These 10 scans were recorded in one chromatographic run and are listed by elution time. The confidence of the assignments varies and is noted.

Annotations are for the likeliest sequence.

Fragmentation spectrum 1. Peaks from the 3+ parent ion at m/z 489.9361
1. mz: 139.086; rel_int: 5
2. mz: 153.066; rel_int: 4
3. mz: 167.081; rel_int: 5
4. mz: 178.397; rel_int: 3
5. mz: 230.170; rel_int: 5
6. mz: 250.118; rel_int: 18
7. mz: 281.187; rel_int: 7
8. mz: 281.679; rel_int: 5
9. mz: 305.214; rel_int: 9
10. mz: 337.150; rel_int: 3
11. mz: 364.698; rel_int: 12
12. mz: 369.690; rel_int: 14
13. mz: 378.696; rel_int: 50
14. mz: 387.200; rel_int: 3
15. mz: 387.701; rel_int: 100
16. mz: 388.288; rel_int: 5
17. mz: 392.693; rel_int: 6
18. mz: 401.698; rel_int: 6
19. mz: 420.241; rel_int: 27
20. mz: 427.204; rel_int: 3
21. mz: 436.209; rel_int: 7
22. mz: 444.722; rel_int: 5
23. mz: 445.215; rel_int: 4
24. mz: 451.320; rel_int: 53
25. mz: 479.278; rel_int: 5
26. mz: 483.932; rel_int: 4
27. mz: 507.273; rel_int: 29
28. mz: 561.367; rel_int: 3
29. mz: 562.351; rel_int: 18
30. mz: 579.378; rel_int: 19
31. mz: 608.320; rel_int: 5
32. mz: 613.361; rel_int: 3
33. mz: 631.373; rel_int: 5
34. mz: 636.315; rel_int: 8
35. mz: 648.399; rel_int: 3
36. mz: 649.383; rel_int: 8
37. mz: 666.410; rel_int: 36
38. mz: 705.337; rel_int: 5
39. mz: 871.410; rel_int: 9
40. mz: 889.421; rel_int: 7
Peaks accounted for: 451.320 (y1); 666.410 (y3); 507.273 (b2); 420.241 (b1); 579.378 (y2); 562.351 (y2-NH3); 305.214 (whole tag); 871.410 (b6-H2O); 649.383 (y3-NH3); 636.315 (b3); 889.421 (b6); 139.086 (int S(-18.01)P-CO); 608.320 (a3); 167.081 (int S(-18.01)P); 479.278 (a2); 281.679 (y2-NH3^2); 705.337 (b4); 483.932 (precursor-H2O^3); 648.399 (y3-H2O); 561.367 (y2-H2O)
Rank 1: (+304.21)-DSES(-18.01)PSQK(+304.21), probability 0.85; other, probability 0.15
Formula: C50[13C]14H104N12[15N]4O22

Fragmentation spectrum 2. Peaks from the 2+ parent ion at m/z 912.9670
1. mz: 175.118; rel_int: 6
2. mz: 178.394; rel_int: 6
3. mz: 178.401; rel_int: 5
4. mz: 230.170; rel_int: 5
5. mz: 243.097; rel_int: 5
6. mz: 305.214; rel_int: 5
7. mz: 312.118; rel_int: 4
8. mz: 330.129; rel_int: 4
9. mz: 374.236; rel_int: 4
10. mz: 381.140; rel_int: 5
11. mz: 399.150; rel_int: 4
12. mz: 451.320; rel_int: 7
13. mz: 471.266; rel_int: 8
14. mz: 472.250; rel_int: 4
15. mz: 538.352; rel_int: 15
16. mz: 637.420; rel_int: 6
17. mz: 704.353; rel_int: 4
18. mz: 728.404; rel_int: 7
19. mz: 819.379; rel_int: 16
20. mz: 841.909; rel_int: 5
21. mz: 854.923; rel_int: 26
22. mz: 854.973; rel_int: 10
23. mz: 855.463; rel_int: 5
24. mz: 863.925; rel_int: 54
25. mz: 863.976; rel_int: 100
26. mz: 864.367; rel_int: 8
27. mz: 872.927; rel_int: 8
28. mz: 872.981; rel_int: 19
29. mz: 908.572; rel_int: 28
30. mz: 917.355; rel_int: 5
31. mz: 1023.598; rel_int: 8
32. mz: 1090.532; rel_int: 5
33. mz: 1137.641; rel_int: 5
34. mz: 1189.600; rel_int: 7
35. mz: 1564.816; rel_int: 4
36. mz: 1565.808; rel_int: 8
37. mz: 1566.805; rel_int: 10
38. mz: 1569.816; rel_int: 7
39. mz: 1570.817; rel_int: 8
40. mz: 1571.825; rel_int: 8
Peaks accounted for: 863.976 (precursor-H3PO4^2); 908.572 (y6); 819.379 (b5-H3PO4); 538.352 (y2); 1023.598 (y7); 1189.600 (b9-H3PO4); 451.320 (y1); 637.420 (y3); 305.214 (whole tag); 1090.532 (b8-H3PO4); 917.355 (b5); 1137.641 (y8); 704.353 (b4-H3PO4)
Rank 1: (+304.21)-S(+79.97)SENN(+0.98)GTLVSK(+304.21), probability 0.75; other, probability 0.25

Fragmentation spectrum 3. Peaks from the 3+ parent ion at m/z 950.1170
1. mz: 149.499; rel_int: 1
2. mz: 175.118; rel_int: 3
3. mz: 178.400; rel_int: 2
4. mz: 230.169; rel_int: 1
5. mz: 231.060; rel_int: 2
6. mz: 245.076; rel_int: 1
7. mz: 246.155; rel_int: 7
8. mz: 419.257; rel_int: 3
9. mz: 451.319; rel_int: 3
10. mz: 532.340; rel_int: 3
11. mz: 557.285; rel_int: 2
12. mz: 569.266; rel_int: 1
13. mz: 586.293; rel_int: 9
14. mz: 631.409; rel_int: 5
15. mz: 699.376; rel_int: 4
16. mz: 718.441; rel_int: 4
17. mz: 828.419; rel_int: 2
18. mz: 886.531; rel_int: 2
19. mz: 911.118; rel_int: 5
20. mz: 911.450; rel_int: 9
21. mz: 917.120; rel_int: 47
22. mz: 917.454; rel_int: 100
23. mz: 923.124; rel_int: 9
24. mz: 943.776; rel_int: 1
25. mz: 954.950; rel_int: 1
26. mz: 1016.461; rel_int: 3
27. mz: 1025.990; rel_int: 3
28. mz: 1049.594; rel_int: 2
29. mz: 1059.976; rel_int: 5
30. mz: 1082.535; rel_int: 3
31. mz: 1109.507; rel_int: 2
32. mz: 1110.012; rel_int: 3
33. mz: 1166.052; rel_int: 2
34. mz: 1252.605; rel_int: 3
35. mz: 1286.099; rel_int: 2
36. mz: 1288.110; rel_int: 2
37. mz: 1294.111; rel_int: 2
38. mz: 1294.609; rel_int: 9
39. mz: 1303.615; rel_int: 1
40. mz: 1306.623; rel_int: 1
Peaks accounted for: 917.454 (precursor-H3PO4^3 isotope); 917.120 (precursor-H3PO4^3); 586.293 (y6); 246.155 (y2); 631.409 (b3); 1059.976 (y19-H3PO4^2); 718.441 (b4); 699.376 (y7); 1082.535 (b16-H3PO4^2); 175.118 (y1); 1025.990 (b15-H3PO4^2); 1252.605 (b20-H3PO4^2); 532.340 (b2); 419.257 (b1); 1016.461 (y18-H3PO4^2); 1110.012 (y20-H3PO4^2 isotope); 886.531 (b6); 1166.052 (y21-H3PO4^2); 828.419 (y8); 557.285 (y10^2); 1109.507 (y20-H3PO4^2); 1049.594 (b7); 569.266 (y6-NH3); 943.776 (precursor-H2O^3)
Rank 1: (+304.21)-NLVSPAYC(+57.02)TQES(+79.97)REEIPGGEAR at M+1, probability 0.75; (+304.21)-NLVSPAYC(+57.02)T(+79.97)QESREEIPGGEAR at M+1, probability 0.25
These differ only in where the modification sits.

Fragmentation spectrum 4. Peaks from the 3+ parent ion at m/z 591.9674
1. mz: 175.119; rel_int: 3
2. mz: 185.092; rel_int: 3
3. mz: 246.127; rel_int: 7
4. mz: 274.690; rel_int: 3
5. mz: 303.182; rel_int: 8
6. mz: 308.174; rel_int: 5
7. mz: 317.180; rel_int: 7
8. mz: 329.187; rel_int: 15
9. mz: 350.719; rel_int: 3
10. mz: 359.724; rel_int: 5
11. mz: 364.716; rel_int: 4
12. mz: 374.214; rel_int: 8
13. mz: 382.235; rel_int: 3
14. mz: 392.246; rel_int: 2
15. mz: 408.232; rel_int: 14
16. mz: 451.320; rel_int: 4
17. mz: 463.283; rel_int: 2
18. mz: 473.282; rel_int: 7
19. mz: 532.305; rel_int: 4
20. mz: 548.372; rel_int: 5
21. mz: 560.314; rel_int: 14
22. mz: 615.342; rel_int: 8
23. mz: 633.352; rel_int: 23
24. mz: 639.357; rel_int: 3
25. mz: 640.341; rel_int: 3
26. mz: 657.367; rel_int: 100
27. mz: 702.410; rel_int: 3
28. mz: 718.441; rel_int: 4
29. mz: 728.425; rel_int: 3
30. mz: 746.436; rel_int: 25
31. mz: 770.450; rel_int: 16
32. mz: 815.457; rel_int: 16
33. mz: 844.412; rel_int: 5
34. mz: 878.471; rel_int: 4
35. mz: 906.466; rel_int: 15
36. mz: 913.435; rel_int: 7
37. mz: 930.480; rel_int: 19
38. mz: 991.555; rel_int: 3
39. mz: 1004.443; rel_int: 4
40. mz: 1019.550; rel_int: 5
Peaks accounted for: 657.367 (y7); 746.436 (b5-H3PO4); 633.352 (b4-H3PO4); 930.480 (y9); 770.450 (y8); 329.187 (y7^2); 906.466 (b6-H3PO4); 560.314 (y6); 374.214 (y4); 473.282 (y5); 1019.550 (b7-H3PO4); 844.412 (b5); 532.305 (b3-H3PO4); 1004.443 (b6); 175.119 (y1); 640.341 (y7-NH3); 185.092 (int PS); 639.357 (y7-H2O); 392.246 (b1); 463.283 (b2)
Rank 1: (+304.21)-SAS(+79.97)TLC(+57.02)LPSVGAAR, probability 0.90; (+304.21)-SAST(+79.97)LC(+57.02)LPSVGAAR, probability 0.05
These differ only in where the modification sits.
Formula: C65[13C]7H126N19[15N]2O26PS

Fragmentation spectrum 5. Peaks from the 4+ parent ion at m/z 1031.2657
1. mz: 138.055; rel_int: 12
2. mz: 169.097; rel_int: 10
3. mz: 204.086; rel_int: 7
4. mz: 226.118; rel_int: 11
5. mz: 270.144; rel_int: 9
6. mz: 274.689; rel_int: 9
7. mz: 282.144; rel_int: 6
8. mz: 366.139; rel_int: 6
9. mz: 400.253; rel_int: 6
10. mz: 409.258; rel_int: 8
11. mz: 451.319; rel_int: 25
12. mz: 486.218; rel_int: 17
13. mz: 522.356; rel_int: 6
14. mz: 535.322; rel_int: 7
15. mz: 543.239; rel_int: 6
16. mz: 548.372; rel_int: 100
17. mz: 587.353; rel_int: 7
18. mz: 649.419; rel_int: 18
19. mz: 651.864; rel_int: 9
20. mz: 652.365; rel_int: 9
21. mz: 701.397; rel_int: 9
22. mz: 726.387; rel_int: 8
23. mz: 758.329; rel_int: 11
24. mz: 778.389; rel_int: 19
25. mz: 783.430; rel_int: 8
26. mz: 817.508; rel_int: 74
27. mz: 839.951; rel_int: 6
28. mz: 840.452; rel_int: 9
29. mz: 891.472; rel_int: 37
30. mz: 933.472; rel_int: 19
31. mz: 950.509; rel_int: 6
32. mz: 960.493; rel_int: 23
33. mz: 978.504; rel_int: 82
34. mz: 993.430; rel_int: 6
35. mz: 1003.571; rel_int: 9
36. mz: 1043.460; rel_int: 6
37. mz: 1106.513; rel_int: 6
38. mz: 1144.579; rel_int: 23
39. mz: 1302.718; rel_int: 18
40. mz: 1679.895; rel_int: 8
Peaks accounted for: 548.372 (y2); 978.504 (b6); 817.508 (y5); 891.472 (b5); 451.319 (y1); 1144.579 (b8-H3PO4); 960.493 (b6-H2O); 778.389 (b4); 649.419 (y3); 1302.718 (y10); 486.218 (int PTTGE); 226.118 (int PQ); 169.097 (int PA); 1003.571 (y7); 270.144 (int PAT); 652.365 (y10^2 isotope); 274.689 (y2^2); 651.864 (y10^2); 409.258 (y5^2); 535.322 (int PPLLN); 400.253 (y5-H2O^2); 543.239 (int PQSTE); 950.509 (a6)
Rank 1: (+304.21)-SQEELSPS(+79.97)PPLLNPSTPQSTESQPTTGEPATPK(+304.21) at M+1, probability 0.70; (+304.21)-SQEELSPS(+79.97)PPLLN(+0.98)PSTPQSTESQPTTGEPATPK(+304.21), probability 0.10; other, probability 0.20
The 1 Da shift has two readings: isotope or deamidation.

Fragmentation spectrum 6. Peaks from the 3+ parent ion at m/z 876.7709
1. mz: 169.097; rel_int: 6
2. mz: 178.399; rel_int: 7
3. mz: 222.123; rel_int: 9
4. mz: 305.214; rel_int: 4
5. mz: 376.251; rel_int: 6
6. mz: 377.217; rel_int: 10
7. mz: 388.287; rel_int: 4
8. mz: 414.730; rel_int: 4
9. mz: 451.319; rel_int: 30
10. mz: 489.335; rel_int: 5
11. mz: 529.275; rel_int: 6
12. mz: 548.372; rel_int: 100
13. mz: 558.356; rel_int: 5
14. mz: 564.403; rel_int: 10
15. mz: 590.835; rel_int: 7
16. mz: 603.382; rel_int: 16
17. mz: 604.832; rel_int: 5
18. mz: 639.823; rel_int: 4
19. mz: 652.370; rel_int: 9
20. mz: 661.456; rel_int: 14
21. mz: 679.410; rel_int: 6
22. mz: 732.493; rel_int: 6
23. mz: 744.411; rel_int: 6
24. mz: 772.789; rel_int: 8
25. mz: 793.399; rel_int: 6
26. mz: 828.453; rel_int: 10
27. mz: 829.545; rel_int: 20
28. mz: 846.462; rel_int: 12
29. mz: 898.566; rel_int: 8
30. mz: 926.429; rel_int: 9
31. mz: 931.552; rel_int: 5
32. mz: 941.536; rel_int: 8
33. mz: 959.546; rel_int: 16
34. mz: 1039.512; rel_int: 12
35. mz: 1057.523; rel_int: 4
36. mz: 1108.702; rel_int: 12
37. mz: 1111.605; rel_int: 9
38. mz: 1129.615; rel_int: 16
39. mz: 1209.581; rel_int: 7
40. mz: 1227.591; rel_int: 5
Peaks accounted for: 548.372 (y2); 451.319 (y1); 829.545 (y5); 603.382 (y9-H3PO4^2); 959.546 (b8-H3PO4); 661.456 (y3); 1108.702 (y8-H3PO4); 1039.512 (b8-H2O); 846.462 (b7-H3PO4); 926.429 (b7-H2O); 652.370 (y9^2); 898.566 (y6-H3PO4); 376.251 (b1); 169.097 (int PA); 732.493 (y4); 558.356 (b3-H3PO4); 489.335 (b2); 1227.591 (b10-H3PO4); 305.214 (whole tag); 1057.523 (b8)
Rank 1: (+304.21)-ALS(+79.97)SGGSITS(+79.97)PPLS(+79.97)PALPK(+304.21), probability 0.75; (+304.21)-ALSS(+79.97)GGSITS(+79.97)PPLS(+79.97)PALPK(+304.21), probability 0.20
These differ only in where the modification sits.

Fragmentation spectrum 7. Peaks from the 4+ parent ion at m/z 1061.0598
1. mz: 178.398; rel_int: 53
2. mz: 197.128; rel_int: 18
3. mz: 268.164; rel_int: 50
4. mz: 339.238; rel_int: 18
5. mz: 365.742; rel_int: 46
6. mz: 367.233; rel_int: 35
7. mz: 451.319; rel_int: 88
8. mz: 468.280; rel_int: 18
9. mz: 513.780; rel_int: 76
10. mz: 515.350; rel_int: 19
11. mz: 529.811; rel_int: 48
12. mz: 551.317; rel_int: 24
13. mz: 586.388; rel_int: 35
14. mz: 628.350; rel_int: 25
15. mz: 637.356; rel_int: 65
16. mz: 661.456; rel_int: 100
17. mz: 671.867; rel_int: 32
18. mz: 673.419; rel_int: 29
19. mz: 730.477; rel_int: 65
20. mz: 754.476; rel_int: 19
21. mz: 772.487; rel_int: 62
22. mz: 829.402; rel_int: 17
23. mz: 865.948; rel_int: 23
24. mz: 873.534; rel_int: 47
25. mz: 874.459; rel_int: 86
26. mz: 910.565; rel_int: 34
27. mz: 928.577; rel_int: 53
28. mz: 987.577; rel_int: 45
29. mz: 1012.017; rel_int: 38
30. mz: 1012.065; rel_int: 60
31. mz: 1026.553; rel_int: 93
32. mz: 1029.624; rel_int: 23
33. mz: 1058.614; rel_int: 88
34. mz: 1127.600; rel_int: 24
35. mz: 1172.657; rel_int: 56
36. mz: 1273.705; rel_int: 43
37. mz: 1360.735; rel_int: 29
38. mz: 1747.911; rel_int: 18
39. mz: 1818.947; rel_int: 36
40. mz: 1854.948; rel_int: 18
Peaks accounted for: 661.456 (y3); 1026.553 (y6); 1058.614 (b8); 451.319 (y1); 513.780 (y6^2); 730.477 (y4-H3PO4); 772.487 (b5); 1172.657 (b9); 928.577 (y6-H3PO4); 268.164 (int APV); 873.534 (b6); 365.742 (y4-H3PO4^2); 987.577 (b7); 1273.705 (b10); 1818.947 (b16); 367.233 (int PVAV); 586.388 (b3); 1360.735 (b11); 673.419 (b4); 1127.600 (y7); 1029.624 (y7-H3PO4); 515.350 (b2); 754.476 (b5-H2O); 197.128 (int PV); 1854.948 (y15); 468.280 (int PVAVT); 1747.911 (b15)
Rank 1: (+304.21)-PLASVTNANTSSTQAAPVAVTTPTVSSGQATPTS(+79.97)PIK(+304.21), probability 0.98
Formula: C167[13C]14H305N44[15N]4O65P

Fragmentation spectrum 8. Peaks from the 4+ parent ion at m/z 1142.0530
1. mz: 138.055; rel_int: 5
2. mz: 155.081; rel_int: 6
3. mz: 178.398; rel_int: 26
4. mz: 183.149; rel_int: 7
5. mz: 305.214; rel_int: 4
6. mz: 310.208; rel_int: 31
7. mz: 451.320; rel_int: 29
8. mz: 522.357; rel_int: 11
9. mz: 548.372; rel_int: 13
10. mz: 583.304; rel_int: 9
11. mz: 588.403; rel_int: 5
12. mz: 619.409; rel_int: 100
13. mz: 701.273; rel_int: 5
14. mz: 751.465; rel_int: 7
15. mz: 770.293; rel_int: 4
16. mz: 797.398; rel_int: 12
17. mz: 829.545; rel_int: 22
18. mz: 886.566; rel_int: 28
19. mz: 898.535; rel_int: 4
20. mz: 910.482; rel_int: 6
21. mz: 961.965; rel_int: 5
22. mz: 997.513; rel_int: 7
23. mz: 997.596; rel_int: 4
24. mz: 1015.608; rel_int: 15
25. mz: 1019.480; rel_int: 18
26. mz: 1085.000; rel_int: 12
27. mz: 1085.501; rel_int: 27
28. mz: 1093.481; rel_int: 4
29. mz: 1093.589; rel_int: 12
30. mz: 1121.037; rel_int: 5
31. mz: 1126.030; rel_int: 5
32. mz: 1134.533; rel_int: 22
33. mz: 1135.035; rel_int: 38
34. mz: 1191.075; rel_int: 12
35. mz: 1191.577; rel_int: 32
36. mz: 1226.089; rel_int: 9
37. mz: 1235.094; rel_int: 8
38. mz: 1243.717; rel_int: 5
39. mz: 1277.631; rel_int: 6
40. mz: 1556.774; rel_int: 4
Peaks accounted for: 619.409 (y3); 1135.035 (b17^2 isotope); 1191.577 (b18^2 isotope); 310.208 (y3^2); 451.320 (y1); 886.566 (y6); 1085.501 (b16^2 isotope); 1134.533 (b17^2); 829.545 (y5); 1019.480 (b15^2); 1015.608 (y7); 797.398 (b4); 1191.075 (b18^2); 1085.000 (b16^2); 522.357 (y2); 1226.089 (b19-NH3^2); 583.304 (b2); 997.513 (b6); 910.482 (b5); 155.081 (int GP); 1126.030 (b17-NH3^2); 961.965 (b14^2); 1243.717 (y9); 997.596 (y7-H2O); 305.214 (whole tag)
Rank 1: (+304.21)-YDVDLSLTTQDTEHDMVISTS(+79.97)PSGGSEADIEGPLPAK(+304.21) at M+1, probability 0.50; (+304.21)-YDVDLSLTTQDTEHDMVISTSPSGGS(+79.97)EADIEGPLPAK(+304.21) at M+1, probability 0.15; (+304.21)-YDVDLSLTTQDTEHDMVISTSPS(+79.97)GGSEADIEGPLPAK(+304.21) at M+1, probability 0.15; (+304.21)-YDVDLSLTTQDTEHDMVIS(+79.97)TSPSGGSEADIEGPLPAK(+304.21) at M+1, probability 0.05; other, probability 0.15
These differ only in where the modification sits.

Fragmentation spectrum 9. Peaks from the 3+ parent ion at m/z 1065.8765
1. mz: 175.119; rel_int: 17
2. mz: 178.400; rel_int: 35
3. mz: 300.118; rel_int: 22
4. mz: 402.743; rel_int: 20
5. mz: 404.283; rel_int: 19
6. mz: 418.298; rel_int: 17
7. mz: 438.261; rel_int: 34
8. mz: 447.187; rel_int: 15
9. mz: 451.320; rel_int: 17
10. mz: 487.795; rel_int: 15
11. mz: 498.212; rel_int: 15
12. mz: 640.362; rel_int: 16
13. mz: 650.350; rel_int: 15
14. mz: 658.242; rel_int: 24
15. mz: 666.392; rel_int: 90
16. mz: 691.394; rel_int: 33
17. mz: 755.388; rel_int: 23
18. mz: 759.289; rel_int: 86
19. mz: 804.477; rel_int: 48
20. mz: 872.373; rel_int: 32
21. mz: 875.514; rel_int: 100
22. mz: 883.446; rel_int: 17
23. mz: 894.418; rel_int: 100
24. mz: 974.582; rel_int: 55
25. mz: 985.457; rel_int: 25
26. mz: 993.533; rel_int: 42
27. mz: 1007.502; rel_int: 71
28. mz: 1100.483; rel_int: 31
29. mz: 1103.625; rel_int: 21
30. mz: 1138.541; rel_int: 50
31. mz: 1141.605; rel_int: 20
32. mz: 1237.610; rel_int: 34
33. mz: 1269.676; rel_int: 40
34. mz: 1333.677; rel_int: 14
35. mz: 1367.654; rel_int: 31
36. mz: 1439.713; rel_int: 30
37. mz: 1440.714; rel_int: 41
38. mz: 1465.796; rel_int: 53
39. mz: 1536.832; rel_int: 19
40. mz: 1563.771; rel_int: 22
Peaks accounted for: 875.514 (b6); 974.582 (b7); 1465.796 (y14-H3PO4); 804.477 (b5); 1269.676 (y12-H3PO4); 691.394 (b4); 1367.654 (y12); 1563.771 (y14); 1103.625 (b8); 1536.832 (y15-H3PO4); 418.298 (b1); 175.119 (y1); 1333.677 (b10)
Rank 1: (+304.21)-LSDALAVEDDQVAPVPLNVVETS(+79.97)SSVR at M+1, probability 0.25; (+304.21)-LSDALAVEDDQVAPVPLNVVETSS(+79.97)SVR at M+1, probability 0.20; (+304.21)-LSDALAVEDDQVAPVPLNVVETSSS(+79.97)VR at M+1, probability 0.20; (+304.21)-LSDALAVEDDQVAPVPLNVVET(+79.97)SSSVR at M+1, probability 0.20
These differ only in where the modification sits.

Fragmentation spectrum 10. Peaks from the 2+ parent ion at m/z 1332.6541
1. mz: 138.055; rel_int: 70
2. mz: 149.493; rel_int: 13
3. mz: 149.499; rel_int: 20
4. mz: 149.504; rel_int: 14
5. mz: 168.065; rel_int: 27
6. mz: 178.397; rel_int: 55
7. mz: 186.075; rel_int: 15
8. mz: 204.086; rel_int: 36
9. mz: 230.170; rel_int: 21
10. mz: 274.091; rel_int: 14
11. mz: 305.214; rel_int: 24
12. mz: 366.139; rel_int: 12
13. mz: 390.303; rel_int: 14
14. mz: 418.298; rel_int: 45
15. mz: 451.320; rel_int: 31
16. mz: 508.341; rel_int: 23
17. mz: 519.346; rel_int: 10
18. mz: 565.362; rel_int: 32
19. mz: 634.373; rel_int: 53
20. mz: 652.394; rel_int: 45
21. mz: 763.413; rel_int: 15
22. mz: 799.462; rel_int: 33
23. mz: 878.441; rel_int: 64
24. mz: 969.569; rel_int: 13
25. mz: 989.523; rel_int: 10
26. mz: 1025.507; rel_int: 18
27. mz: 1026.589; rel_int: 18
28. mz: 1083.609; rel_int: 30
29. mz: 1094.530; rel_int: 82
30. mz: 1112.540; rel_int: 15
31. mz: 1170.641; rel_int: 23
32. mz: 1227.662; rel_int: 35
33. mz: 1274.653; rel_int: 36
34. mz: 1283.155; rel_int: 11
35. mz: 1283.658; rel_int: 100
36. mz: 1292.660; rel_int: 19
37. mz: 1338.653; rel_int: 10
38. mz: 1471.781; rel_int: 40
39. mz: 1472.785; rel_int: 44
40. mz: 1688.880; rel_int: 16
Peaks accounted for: 1283.658 (precursor-H3PO4^2 isotope); 1094.530 (b7-H3PO4); 878.441 (b5); 634.373 (b3); 652.394 (y4); 418.298 (b1); 1472.785 (y13 isotope); 1471.781 (y13); 1227.662 (y11); 799.462 (y5); 565.362 (y3); 451.320 (y1); 1083.609 (y9); 305.214 (whole tag); 508.341 (y2); 1170.641 (y10); 1026.589 (y8); 1025.507 (b6); 763.413 (b4); 390.303 (a1); 969.569 (y7); 1283.155 (precursor-H3PO4^2); 519.346 (b2); 1338.653 (b9-H3PO4)
Rank 1: (+304.21)-LTDEDFS(+79.97)PFGSGGGLFSGGK(+304.21) at M+1, probability 0.99
Formula: C104[13C]14H178N23[15N]4O40P

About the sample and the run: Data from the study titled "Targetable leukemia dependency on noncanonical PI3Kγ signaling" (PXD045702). Sample origin: Homo sapiens. The sample: extract: phosphopeptide enrichment (Fe-NTA). The peptides come from proteins digested with trypsin. The instrument in this experiment was Orbitrap Fusion Lumos; ions were fragmented by HCD.